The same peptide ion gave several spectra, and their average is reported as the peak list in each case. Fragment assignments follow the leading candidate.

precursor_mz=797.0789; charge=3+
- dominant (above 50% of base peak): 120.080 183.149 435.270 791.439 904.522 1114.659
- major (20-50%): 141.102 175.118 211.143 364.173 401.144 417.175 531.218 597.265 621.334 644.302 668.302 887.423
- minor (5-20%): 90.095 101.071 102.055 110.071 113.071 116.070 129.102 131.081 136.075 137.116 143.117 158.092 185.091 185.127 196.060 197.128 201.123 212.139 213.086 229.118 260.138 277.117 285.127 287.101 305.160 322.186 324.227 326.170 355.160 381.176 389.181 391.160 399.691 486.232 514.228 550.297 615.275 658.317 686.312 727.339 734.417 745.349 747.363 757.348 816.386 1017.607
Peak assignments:
m/z 102.06: E immonium
m/z 120.08: F immonium
m/z 158.09: y1-17
m/z 175.12: y1
m/z 305.16: y2-17
m/z 322.19: y2
m/z 324.23: internal PIL
m/z 326.17: internal DPI
m/z 355.16: internal APAD
m/z 381.18: internal PADP
m/z 391.16: internal FEN
m/z 435.27: y3
m/z 550.30: y4
m/z 621.33: y5
m/z 734.42: y6
m/z 791.44: y7
m/z 904.52: y8
m/z 1017.61: y9
m/z 1114.66: y10
Proposed sequence: MFENIT[GG]AAPADPILGLADLFR - 99%
Modified residues: a diglycine remnant of ubiquitin on T6; Molecular formula: C108H169N27O32S; Calculated monoisotopic mass: 2388.2148 Da; Intensity explained: 42%; Protein: Aspartate aminotransferase (aspC, P00509); Location: 1-21; Organism: Escherichia coli

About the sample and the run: The sample was taken from Escherichia coli. The experiment used HCD for fragmentation.